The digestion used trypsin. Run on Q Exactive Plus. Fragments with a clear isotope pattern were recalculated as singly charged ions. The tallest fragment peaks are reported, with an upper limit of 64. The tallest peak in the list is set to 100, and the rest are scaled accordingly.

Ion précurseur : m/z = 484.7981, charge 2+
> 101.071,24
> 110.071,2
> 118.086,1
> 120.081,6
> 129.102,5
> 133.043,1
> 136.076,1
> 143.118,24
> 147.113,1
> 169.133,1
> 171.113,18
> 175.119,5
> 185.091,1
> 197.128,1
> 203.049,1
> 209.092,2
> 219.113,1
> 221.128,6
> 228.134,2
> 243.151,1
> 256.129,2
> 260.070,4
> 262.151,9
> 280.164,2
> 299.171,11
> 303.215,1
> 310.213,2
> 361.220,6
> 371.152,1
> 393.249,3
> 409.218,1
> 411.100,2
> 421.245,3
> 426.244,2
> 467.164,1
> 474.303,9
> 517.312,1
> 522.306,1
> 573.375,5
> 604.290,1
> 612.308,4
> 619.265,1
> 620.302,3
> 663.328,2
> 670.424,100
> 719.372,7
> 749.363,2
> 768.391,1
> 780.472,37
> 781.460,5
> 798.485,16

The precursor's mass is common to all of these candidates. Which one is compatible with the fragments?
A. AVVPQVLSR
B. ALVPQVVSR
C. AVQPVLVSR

Answer: C

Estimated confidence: 99%
Peak annotations: 101.071 -> Imm-Q | 143.118 -> a2+ | 169.133 -> int PV-CO | 171.113 -> b2+ | 175.119 -> y1+ | 197.128 -> int PV | 228.134 -> int VQ | 262.151 -> y2+ | 299.171 -> b3+ | 310.213 -> int PVL | 361.220 -> y3+ | 474.303 -> y4+ | 573.375 -> y5+ | 670.424 -> y6+ | 780.472 -> y7-H2O+ | 781.460 -> y7-NH3+ | 798.485 -> y7+